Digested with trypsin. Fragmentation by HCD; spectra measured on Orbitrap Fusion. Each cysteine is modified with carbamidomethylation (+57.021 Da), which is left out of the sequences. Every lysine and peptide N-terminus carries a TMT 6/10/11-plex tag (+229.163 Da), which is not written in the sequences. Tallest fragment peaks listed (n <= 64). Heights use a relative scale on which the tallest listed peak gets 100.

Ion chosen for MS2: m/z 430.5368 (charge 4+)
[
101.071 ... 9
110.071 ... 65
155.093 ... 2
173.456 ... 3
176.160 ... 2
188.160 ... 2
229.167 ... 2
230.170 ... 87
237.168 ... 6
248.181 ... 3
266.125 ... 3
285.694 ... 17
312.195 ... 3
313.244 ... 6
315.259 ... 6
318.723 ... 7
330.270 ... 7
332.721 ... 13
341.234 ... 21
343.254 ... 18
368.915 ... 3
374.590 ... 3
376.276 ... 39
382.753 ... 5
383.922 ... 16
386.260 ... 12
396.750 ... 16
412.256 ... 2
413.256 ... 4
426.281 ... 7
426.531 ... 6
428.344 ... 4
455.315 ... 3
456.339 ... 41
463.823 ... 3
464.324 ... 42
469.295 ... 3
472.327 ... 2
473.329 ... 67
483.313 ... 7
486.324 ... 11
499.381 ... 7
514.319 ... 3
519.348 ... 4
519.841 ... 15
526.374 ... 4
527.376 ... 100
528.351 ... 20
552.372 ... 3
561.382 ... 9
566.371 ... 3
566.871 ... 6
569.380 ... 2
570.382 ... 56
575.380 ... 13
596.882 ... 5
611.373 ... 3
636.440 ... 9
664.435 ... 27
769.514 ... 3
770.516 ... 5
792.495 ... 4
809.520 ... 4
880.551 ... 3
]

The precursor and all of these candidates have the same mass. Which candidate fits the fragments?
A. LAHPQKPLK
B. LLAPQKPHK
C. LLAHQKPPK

C; LLAHQKPPK. Matches (b and y ions) = 2 for A, 5 for B and 17 for C.

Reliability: very strong, 99%
Peak assignments: 376.276 y1; 473.329 y2; 237.168 y2^2; 570.382 y3; 285.694 y3^2; 464.324 y4^2; 528.351 y5^2; 596.882 y6^2; 343.254 b1; 456.339 b2; 527.376 b3; 664.435 b4; 332.721 b4^2; 792.495 b5; 396.750 b5^2; 575.380 b6^2; 383.922 b6^3; 455.315 y2-H2O; 552.372 y3-H2O; 519.841 y5-NH3^2; 566.371 b6-H2O^2; 566.871 b6-NH3^2; 315.259 a1; 428.344 a2; 499.381 a3; 636.440 a4; 426.281 prec-NH3^4; 266.125 int(HQ); 486.324 int(QK); 101.071 Q immonium; 110.071 H immonium; 230.170 tag ion; 426.531 prec-NH3^4 isotope